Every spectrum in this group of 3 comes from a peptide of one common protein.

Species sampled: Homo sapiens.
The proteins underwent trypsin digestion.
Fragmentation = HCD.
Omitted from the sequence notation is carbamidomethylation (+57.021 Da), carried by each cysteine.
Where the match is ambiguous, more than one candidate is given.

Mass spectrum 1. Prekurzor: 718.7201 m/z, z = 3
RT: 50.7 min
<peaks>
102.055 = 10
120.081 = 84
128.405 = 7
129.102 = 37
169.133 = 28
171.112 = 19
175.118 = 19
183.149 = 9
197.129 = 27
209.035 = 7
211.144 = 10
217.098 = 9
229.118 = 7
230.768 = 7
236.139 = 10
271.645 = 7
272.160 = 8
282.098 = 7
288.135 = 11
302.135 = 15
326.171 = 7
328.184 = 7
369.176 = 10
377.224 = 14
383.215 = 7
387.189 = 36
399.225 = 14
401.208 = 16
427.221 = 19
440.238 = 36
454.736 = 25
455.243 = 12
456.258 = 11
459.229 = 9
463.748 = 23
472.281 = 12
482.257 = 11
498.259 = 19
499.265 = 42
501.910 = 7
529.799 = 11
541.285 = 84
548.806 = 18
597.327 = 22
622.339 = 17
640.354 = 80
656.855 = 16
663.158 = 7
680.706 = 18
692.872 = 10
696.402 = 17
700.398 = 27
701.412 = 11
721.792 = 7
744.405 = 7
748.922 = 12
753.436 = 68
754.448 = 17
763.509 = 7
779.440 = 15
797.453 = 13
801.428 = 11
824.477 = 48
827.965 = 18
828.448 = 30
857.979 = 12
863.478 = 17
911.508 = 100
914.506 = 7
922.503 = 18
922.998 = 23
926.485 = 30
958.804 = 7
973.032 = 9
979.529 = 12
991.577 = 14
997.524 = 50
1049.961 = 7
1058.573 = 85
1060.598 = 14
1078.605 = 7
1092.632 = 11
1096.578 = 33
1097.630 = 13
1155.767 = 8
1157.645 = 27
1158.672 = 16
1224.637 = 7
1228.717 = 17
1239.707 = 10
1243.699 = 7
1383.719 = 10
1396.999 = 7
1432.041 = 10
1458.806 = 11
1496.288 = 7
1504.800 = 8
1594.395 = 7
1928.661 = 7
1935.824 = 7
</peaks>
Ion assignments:
y1 175.12
y3 383.22
y4 440.24
y5 541.29
y6 640.35
y7 753.44
y7++ 377.22
y8 824.48
y9 911.51
y9++ 456.26
y10 1058.57
y10++ 529.80
y11 1157.65
y16++ 827.97
b2 272.16
b3 387.19
b5 597.33
b6 696.40
b7 797.45
b7++ 399.23
b8 926.49
b8++ 463.75
b9 997.52
b9++ 499.27
b10 1096.58
b10++ 548.81
b11++ 622.34
b16++ 857.98
b3-H2O 369.18
b4-H2O 482.26
b7-H2O 779.44
b8-H2O++ 454.74
b12-H2O++ 656.86
b13-H2O 1383.72
internal PV-CO 169.13
internal AV 171.11
internal LP-CO 183.15
internal PV 197.13
internal LP 211.14
internal DL 229.12
internal TEA 302.14
internal DLP 326.17
internal PVTE 427.22
internal PVTEA 498.26
imm E 102.06
imm F 120.08
Peptide matches:
1. (ac)-TKDLPVTEAVFSALVTGHAR	99%

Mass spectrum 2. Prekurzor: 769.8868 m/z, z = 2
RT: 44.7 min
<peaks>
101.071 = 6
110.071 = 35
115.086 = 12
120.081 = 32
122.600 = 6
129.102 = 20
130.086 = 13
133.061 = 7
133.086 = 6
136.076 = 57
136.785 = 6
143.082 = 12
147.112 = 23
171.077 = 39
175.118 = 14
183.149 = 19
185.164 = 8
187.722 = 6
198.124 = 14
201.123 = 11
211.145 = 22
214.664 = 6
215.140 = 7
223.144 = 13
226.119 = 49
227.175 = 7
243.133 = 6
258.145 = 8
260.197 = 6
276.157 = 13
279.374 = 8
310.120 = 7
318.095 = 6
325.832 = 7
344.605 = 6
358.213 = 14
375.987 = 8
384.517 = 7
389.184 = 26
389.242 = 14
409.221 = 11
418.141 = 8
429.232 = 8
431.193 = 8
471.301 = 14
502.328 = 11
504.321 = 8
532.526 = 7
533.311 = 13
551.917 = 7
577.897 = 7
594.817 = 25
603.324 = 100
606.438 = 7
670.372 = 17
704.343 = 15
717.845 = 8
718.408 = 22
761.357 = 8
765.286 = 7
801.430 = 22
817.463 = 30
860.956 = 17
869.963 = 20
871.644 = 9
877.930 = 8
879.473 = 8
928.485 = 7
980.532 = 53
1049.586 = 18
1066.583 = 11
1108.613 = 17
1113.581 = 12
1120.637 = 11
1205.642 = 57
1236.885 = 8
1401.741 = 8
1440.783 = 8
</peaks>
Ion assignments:
y1 147.11
y2 276.16
y3 389.24
y4 502.33
y6 718.41
y7 817.46
y8 980.53
y10 1205.64
y10++ 603.32
b2 171.08
b4 431.19
y1-H2O 129.10
y1-NH3 130.09
y2-H2O 258.15
y10-NH3++ 594.82
a2 143.08
internal YPQ 389.18
internal VSEI 429.23
imm Q 101.07
imm Y 136.08
Peptide matches:
1. (ac)-AGYPQYVSEILEK	99%

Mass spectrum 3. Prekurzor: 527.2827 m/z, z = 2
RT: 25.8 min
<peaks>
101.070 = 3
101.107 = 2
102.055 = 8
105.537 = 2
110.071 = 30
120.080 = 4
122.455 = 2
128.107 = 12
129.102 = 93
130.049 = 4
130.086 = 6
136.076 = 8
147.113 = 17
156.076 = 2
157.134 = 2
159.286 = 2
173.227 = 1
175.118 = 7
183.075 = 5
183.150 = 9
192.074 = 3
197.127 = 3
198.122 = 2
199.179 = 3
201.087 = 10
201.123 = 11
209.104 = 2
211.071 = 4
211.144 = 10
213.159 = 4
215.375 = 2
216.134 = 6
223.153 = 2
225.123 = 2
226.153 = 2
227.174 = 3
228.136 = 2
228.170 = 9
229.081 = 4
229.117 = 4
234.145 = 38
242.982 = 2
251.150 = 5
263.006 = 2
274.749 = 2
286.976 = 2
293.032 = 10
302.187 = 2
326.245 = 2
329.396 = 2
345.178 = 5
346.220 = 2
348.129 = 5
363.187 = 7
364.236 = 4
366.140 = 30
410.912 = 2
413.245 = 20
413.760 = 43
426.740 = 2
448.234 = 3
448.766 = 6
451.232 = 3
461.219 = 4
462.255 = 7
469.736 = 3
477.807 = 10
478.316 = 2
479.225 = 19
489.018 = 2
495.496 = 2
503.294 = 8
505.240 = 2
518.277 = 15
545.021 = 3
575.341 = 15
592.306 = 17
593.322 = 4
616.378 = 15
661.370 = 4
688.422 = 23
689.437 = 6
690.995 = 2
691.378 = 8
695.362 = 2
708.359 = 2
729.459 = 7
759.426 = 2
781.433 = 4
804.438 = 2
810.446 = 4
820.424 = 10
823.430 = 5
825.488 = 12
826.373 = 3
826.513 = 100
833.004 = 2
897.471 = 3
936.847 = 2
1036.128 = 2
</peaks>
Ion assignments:
y1 147.11
y2 234.15
y3 363.19
y4 462.26
y5 575.34
y6 688.42
y7 825.49
y7++ 413.25
y8++ 448.77
b2 229.08
b3 366.14
b4 479.23
b5 592.31
b6 691.38
b7 820.42
y1-H2O 129.10
y1-NH3 130.09
y2-H2O 216.13
y3-H2O 345.18
b2-H2O 211.07
b3-H2O 348.13
b4-H2O 461.22
a1 130.05
a2 201.09
a4 451.23
prec-H2O++ 518.28
internal LLV 326.25
internal HLL 364.24
imm K 101.11
imm E 102.06
imm H 110.07
Peptide matches:
1. (ac)-DAHLLVESK	99%

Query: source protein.
Leucine-rich PPR motif-containing protein, mitochondrial (LRPPRC, P42704).

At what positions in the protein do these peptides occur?
TKDLPVTEAVFSALVTGHAR (225-244), AGYPQYVSEILEK (315-327), DAHLLVESK (641-649).

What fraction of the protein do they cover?
The peptides include 42 of the 1394 residues of the protein (3%).